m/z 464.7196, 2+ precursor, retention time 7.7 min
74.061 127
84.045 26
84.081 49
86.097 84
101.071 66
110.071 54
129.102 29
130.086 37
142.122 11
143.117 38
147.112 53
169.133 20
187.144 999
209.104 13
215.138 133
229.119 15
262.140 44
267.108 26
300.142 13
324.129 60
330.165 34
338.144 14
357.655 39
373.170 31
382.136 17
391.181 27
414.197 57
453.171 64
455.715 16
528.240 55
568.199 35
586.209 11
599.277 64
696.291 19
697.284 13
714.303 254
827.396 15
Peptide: TLDAHEDK
Chance of being right: 0.99
Mods: none
Chemical formula: C38H61N11O16
Theoretical neutral mass: 927.4298 Da
Bond coverage: 7 of 7
Source protein: Transducin beta-like protein 3 (TBL3, Q12788)
Residues: 600-607
Observed mass: 927.425 Da
Order not fixed by the main ion series: none
Fragment ions:
74.061 127 a1
84.045 26 imm. E-H2O
84.081 49 imm. K-NH3
86.097 84 imm. L/I
101.071 66 unassigned
110.071 54 imm. H
129.102 29 y1-H2O
130.086 37 y1-NH3
142.122 11 unassigned
143.117 38 unassigned
147.112 53 y1
169.133 20 unassigned
187.144 999 a2
209.104 13 internal AH
215.138 133 b2
229.119 15 internal LD
262.140 44 y2
267.108 26 internal HE
300.142 13 y5^2
324.129 60 internal DAH
330.165 34 b3
338.144 14 internal AHE
357.655 39 y6^2
373.170 31 y3-H2O
382.136 17 internal HED
391.181 27 y3
414.197 57 y7^2
453.171 64 internal DAHE
455.715 16 precursor-H2O^2
528.240 55 y4
568.199 35 unassigned
586.209 11 unassigned
599.277 64 y5
696.291 19 y6-H2O
697.284 13 unassigned
714.303 254 y6
827.396 15 unassigned

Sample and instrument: The analysed material came from Homo sapiens. Conditions of this sample: strain: K562; treatment: none (nuclear proteome); extract: nuclear extract, FASP digest; method: label-free, SAX fractionation; fraction: SAX pH 8. Digestion: trypsin. The spectra were recorded with HCD fragmentation.